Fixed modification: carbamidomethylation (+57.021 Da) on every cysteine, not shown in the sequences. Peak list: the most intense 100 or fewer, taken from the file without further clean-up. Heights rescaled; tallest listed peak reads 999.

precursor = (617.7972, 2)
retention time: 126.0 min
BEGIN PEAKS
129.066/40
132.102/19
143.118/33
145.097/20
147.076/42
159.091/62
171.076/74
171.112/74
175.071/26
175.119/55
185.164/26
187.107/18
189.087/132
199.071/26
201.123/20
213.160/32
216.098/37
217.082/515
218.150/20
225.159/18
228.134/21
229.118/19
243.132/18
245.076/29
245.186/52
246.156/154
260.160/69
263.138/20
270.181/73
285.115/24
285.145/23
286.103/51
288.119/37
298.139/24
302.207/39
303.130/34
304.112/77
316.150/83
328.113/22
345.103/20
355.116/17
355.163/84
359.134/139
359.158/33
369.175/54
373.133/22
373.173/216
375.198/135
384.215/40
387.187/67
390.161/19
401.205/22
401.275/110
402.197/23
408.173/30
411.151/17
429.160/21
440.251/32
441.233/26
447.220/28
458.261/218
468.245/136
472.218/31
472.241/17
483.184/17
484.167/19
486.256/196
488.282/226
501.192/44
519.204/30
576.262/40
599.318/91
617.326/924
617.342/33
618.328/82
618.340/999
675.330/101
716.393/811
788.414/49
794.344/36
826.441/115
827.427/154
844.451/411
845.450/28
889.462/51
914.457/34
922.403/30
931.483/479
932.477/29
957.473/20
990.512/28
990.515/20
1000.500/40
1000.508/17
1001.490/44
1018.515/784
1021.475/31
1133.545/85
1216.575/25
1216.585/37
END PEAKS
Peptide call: TDSSQVEIEAR
Assignment confidence: firm, 99%
Modified residues: none
Elemental formula: C49H83N15O22
Intensity explained: 48%
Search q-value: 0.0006
Cleavage: one end was not made by the enzyme
Residues whose order the peaks leave open: V6-E7
Ion assignments:
- 716.393: y6
- 1018.515: y9
- 217.082: b2
- 931.483: y8
- 844.451: y7
- 488.282: y4
- 827.427: y7-NH3
- 246.156: y2
- 375.198: y3
- 189.087: a2
- 826.441: y7-H2O
- 599.318: y5-H2O
- 1133.545: y10
- 304.112: b3
- 175.119: y1
- 286.103: b3-H2O
- 501.192: b5-H2O
- 1001.490: y9-NH3
- 147.076: int(SS-CO)
- 216.098: int(SQ)
- 303.130: int(SSQ)
- 914.457: y8-NH3
- 519.204: b5
- 845.450: y7 isotope
- 199.071: b2-H2O
- 175.071: int(SS)
- 402.197: int(SSQV)
- 373.133: b4-H2O
- 228.134: int(QV)
- 201.123: int(VE-CO)
- 229.118: int(VE)
- 243.132: int(EI)
- 1000.508: y9-H2O

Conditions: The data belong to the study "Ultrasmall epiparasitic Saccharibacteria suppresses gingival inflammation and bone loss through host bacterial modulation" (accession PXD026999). Taxon: Schaalia odontolytica. Recorded for this sample: material: cell wall; medium: brain heart infusion (BHI) broth; time: 24 h growth; extract: mutanolysin-released cell wall proteins. The enzyme used for digestion was trypsin. The mass spectrometer was Orbitrap Fusion.